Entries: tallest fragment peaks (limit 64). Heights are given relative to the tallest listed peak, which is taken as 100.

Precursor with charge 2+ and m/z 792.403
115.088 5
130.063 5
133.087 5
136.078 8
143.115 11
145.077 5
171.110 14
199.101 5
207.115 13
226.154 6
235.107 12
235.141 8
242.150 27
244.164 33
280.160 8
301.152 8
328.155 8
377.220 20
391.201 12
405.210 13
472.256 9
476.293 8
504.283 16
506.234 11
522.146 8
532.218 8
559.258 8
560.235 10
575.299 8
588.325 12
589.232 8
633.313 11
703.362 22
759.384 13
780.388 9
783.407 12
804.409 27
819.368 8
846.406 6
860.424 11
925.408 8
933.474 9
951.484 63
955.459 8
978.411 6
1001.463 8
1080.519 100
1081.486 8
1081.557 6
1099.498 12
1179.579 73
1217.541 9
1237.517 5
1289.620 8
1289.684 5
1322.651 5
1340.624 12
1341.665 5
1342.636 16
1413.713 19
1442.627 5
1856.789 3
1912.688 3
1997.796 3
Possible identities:
* GIAYVEFTDGSSLPK: high
Bond coverage: 9 of 14 | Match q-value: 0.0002 | Order taken from the database: G1-I2, G10-L13, P14-K15
Marked peaks: 1080.519 y_10, 1179.579 y_11, 951.484 y_9, 244.164 y_2, 804.409 y_8, 242.150 b_3, 703.362 y_7, 1413.713 y_13, 1342.636 y_12, 504.283 b_5, 171.110 b_2, 405.210 b_4, 588.325 y_6, 1340.624 b_13, 783.407 p-H2O^2, 235.107 int. AY, 143.115 a_2, 633.313 b_6, 780.388 b_7, 933.474 y_9-H2O, 136.078 Y immonium, 226.154 y_2-H2O, 1322.651 b_13-H2O

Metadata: The sample: organism: Hordeum vulgare; strain: Golden Promise; material: embryo; extract: phosphopeptide enrichment (HAMMOC, titania). Digestion: trypsin. Data acquired on TripleTOF 5600.